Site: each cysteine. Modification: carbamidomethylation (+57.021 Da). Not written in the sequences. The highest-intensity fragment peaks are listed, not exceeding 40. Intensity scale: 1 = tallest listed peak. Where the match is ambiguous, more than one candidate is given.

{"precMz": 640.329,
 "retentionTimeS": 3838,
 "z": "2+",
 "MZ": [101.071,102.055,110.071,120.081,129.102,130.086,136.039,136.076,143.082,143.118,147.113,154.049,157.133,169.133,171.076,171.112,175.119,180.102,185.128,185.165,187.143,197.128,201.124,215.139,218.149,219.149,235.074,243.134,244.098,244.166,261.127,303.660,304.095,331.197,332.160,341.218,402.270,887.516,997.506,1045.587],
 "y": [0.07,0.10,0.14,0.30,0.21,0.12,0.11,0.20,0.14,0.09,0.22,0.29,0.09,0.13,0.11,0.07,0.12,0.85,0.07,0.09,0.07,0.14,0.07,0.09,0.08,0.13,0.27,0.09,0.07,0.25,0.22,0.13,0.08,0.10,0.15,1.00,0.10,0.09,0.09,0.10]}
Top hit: SM(ox)SASADVLALAK
Probability correct: 90%
Chemical formula: C53H94N14O20S | Monoisotopic mass: 1278.6490 Da | Intensity explained: 21% | Backbone bonds with an ion: 5 of 12
Annotation:
ion	m/z
y1	147.11
y2	218.15
y4	402.27
y9	887.52
y11	1045.59
b2	235.07
y1-H2O	129.10
y1-NH3	130.09
y2-NH3	201.12
b2-CH4SO	171.08
b3-H2O	304.10

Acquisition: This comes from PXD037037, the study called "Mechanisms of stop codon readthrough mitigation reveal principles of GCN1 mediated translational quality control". The study covers Caenorhabditis elegans and Homo sapiens. The digest was prepared with trypsin. The measurements used Q Exactive HF as the mass spectrometer and HCD for fragmentation.